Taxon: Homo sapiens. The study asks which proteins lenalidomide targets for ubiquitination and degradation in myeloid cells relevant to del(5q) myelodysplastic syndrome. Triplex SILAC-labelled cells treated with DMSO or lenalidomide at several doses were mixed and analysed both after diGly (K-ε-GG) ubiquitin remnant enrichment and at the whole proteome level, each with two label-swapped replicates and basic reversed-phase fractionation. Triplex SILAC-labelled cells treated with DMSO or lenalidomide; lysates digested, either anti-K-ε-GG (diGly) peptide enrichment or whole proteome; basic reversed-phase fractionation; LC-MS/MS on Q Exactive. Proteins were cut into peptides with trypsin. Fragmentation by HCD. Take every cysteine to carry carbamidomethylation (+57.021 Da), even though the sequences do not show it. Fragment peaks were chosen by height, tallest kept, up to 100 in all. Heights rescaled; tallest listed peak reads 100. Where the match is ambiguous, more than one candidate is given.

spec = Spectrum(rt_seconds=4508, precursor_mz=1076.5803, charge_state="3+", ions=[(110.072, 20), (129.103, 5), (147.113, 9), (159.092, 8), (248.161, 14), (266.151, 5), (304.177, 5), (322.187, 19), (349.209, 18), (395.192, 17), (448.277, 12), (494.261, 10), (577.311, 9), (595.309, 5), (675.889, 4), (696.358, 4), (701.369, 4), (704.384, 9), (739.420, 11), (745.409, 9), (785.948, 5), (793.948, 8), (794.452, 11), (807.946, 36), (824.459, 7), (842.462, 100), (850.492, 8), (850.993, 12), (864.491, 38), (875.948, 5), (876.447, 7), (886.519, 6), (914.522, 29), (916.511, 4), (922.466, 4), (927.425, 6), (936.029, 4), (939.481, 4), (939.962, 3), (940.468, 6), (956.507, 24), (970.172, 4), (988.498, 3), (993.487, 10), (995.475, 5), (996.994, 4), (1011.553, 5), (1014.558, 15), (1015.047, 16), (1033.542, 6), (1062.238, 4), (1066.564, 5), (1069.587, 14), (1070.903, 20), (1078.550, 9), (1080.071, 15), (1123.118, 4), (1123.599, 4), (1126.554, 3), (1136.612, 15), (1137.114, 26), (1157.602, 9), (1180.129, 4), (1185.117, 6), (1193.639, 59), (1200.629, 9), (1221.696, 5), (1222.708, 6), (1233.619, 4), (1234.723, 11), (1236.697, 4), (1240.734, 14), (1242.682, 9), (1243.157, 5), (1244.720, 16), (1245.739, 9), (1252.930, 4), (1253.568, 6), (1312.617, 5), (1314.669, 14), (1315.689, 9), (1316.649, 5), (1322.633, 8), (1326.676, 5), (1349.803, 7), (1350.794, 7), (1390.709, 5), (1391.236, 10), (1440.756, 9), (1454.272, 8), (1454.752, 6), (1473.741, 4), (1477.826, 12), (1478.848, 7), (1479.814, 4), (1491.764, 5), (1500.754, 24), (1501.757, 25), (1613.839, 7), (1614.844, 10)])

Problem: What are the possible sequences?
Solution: ALHPREPLPPIQQHIWNMLNPPAEVTTK 99%

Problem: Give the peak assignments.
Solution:
y1 147.11
y2 248.16
y3 349.21
y4 448.28
y7 745.41
y8 842.46
y9 956.51
y10 1069.59
y11 1200.63
y12 1314.67
y13 1500.75
y14 1613.84
y15++ 875.95
y20++ 1157.60
b3 322.19
b6 704.38
b8 914.52
b13 1477.83
b13++ 739.42
b14++ 807.95
b15++ 864.49
b17++ 1014.56
b18++ 1080.07
b19++ 1136.61
b20++ 1193.64
y1-H2O 129.10
y8-H2O 824.46
y9-NH3 939.48
b3-H2O 304.18
b20-NH3++ 1185.12
p-NH3+++ 1070.90
int PPA 266.15
int PPAE 395.19
int PPAEV 494.26
int PPAEVT 595.31
int PPIQQH 701.37
imm. H 110.07
imm. W 159.09
y15++ M+1 876.45
b19++ M+1 1137.11
y13 M+1 1501.76
y14 M+1 1614.84

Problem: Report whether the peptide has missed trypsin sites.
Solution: Missed after R5; count 1.

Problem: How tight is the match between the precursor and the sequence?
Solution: Calculated m/z: 1076.5764; error: +3.6 ppm.

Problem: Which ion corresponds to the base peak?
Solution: Peak at m/z 842.462, assigned y8: the last 8 residues (PPAEVTTK), charge 1+.